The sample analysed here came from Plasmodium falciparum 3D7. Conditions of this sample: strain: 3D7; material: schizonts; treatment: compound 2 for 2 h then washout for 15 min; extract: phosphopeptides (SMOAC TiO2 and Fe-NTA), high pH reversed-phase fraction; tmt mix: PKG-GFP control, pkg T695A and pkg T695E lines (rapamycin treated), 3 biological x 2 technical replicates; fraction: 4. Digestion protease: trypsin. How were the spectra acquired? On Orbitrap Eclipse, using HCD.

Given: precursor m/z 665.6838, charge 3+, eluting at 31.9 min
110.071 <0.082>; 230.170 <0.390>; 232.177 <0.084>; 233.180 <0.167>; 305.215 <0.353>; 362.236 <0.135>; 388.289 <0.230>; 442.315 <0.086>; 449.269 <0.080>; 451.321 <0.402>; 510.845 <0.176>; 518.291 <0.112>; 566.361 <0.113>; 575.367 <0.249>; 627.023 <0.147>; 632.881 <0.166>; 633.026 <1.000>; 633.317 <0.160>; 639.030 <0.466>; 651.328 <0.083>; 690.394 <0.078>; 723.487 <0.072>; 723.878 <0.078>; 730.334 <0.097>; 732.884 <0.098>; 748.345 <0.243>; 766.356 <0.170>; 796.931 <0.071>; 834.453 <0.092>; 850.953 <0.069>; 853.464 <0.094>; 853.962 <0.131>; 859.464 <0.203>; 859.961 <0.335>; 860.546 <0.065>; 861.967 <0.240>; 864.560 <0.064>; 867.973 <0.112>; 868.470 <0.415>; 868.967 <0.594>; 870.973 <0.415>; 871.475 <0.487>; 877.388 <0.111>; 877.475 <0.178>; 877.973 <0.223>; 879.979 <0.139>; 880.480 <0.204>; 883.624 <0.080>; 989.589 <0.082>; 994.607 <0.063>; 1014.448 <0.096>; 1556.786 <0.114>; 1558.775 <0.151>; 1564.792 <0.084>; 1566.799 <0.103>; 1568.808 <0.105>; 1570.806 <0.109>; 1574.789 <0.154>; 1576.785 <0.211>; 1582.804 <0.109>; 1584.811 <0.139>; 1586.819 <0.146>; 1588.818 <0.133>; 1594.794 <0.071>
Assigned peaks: 451.321 -> y1 +K[TMTpro], 883.624 -> y2 +K[TMTpro], 442.315 -> y2^2, 510.845 -> y3^2 +H, 575.367 -> y4^2 +E, 632.881 -> y5^2 +D, 690.394 -> y6^2 +D, 362.236 -> b1 +[TMTpro]-G, 449.269 -> b2 +S, 566.361 -> y4-H2O^2, 518.291 -> b3-H3PO4, 633.317 -> b4-H3PO4, 748.345 -> b5-H3PO4, 877.388 -> b6-H3PO4, 1014.448 -> b7-H3PO4, 723.878 -> b8-H3PO4^2, 633.026 -> parent-H3PO4^3, 110.071 -> immonium H, 305.215 -> tag ion
Best hit: [TMTpro]-GSS[Phospho]DDEHK[TMTpro]K[TMTpro]
Match confidence: firm
Other possibilities: nothing close
Molecular formula: C63[13C]21H139N16[15N]6O30P | Precursor error: +0.2 ppm | Intensity explained: 32% | From protein: NLI interacting factor-like phosphatase, putative (PF3D7_0515900, Q8I3U9) | Location: 307-315 | Species: Plasmodium falciparum | Observed mass: 1994.030 Da | Stretches of unproven order: none